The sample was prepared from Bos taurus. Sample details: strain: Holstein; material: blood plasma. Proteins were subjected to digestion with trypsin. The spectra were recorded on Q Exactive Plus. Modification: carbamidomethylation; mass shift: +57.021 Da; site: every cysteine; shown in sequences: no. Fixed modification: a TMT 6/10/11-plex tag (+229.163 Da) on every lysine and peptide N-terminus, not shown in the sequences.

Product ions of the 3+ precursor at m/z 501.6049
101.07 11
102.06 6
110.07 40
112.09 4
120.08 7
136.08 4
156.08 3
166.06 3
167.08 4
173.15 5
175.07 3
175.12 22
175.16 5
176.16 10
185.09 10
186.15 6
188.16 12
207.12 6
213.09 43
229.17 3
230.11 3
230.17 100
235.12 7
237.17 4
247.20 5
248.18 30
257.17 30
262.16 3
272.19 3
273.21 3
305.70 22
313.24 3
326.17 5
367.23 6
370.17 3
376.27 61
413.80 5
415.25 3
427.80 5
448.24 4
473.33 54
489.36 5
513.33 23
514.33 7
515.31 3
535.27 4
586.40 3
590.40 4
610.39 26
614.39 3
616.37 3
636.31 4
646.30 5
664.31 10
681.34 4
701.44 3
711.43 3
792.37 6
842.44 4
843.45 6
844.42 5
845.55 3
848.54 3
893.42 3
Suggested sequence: W[Dioxidation]SEQTPHK
Probability: 90%
PTMs: dioxidation on W1; Calculated monoisotopic mass: 1501.7931 Da; Taxon: Bos taurus; Order not shown by the fragments: none
Peak assignments: y1 +K (376.27), y2 +H (513.33), y2^2 (257.17), y3 +P (610.39), y3^2 (305.70), y4 +T (711.43), b1 +W[Dioxidation] (448.24), b2 +S (535.27), b3 +E (664.31), b4 +Q (792.37), b5 +T (893.42), b3-18 (646.30), a3 (636.31), Q immonium (101.07), E immonium (102.06), H immonium (110.07), cleaved tag (230.17)